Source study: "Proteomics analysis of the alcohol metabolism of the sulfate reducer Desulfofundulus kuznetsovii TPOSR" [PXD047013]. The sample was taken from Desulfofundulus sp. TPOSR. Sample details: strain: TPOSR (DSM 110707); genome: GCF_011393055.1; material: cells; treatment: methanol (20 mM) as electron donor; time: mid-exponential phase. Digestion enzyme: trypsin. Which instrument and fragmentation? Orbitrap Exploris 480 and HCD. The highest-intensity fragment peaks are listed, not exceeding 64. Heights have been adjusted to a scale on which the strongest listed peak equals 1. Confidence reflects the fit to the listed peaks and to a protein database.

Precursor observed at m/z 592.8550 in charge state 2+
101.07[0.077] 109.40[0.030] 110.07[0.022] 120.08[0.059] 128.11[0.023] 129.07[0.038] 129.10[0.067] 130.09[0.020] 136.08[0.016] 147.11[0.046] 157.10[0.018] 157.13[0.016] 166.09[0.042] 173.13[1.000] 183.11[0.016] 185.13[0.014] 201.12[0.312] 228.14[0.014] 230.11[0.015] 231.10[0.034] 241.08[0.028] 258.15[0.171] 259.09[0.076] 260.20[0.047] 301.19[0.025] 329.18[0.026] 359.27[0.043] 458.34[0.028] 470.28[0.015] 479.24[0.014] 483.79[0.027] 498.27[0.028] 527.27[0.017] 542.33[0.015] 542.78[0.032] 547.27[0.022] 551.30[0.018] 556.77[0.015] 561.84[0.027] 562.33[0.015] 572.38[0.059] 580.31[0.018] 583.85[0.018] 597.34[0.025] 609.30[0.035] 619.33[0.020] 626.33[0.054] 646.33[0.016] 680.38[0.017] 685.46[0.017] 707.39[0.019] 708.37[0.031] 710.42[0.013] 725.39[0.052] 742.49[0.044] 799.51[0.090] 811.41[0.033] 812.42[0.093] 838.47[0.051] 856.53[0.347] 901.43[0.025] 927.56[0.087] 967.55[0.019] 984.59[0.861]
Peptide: TVGAGGGLNVVLK (secure, 99%)
Mods: none | Calculated monoisotopic mass: 1183.6925 Da | Mass error: +2.5 ppm | Matched intensity: 76% | Backbone bonds with an ion: 12 of 12 | Termini: one end was not made by the enzyme
What each peak is:
a2	173.13
y11	984.59
y9	856.53
b2	201.12
b3	258.15
y8	799.51
y10	927.56
internal GA-CO	101.07
y1-H2O	129.10
y5	572.38
y2	260.20
y1	147.11
y7	742.49
y3	359.27
internal GA	129.07
y4	458.34
b4	329.18
a4	301.19
y1-NH3	130.09
y11-NH3	967.55
parent-H2O 2+	583.85
internal VG	157.10
y6	685.46
b2-H2O	183.11
y12 2+	542.33
internal LN	228.14